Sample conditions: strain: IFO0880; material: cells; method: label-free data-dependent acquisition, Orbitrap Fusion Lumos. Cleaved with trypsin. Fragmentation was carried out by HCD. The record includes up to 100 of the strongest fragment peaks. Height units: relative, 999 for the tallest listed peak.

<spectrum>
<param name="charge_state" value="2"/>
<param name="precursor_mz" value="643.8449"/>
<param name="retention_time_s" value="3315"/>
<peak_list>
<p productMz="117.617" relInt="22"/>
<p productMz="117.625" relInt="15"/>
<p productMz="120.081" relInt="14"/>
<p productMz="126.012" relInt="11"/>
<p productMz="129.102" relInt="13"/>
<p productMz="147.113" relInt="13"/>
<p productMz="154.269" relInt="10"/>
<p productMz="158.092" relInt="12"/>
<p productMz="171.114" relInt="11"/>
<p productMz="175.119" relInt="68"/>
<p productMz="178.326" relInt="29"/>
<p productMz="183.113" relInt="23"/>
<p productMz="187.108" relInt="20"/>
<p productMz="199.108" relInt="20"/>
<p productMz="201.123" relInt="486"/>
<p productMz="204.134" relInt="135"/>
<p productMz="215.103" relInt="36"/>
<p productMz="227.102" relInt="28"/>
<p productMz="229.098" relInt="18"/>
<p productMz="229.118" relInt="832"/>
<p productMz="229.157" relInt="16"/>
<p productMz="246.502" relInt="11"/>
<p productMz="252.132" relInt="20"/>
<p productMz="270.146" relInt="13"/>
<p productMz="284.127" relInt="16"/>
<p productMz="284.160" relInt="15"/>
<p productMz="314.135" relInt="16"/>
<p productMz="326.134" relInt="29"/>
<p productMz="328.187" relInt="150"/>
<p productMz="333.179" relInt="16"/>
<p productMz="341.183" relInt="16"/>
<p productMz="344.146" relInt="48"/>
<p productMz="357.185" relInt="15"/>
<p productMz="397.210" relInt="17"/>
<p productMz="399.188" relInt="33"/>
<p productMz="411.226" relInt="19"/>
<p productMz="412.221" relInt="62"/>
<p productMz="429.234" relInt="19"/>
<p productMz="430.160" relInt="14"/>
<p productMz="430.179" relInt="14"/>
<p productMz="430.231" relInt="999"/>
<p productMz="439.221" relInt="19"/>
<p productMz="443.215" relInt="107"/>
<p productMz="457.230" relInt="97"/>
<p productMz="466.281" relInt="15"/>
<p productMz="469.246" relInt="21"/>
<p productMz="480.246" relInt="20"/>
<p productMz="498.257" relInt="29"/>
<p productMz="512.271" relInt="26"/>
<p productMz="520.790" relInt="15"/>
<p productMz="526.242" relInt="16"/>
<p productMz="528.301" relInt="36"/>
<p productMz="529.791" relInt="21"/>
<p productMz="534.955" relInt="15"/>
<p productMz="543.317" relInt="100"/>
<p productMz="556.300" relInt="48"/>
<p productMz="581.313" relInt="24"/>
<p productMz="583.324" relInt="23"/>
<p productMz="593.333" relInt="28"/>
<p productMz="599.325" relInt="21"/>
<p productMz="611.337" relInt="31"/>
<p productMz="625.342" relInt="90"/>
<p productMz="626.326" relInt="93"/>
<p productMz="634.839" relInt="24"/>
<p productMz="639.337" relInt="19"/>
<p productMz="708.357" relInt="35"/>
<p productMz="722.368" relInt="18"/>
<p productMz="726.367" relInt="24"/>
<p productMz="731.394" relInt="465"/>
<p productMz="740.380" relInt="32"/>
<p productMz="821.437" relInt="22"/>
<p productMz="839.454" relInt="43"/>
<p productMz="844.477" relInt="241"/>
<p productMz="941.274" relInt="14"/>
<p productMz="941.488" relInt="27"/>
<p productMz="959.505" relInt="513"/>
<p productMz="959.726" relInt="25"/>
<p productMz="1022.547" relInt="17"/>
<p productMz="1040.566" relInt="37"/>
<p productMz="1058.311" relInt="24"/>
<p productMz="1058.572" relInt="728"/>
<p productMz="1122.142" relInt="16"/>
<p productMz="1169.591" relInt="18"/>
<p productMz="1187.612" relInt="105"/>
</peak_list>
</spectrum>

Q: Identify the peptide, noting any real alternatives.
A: VEVDLSTIPEGK
Reliability: confident, 99%

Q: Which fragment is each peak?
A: 129.102: y1-H2O, 147.113: y1, 187.108: y2-NH3, 199.108: internal-PE-CO, 201.123: a2, 204.134: y2, 215.103: internal-VD, 227.102: internal-PE, 229.118: b2, 326.134: internal-EVD-H2O, 328.187: b3, 333.179: y3, 344.146: internal-EVD, 397.210: internal-IPEG, 412.221: y4-H2O, 430.231: y4, 443.215: b4, 457.230: internal-EVDL, 520.790: y10-H2O++, 528.301: a5, 529.791: y10++, 543.317: y5, 556.300: b5, 634.839: prec-H2O++, 726.367: b7-H2O, 731.394: y7, 839.454: b8-H2O, 844.477: y8, 941.488: y9-H2O, 959.505: y9, 1040.566: y10-H2O, 1058.572: y10, 1187.612: y11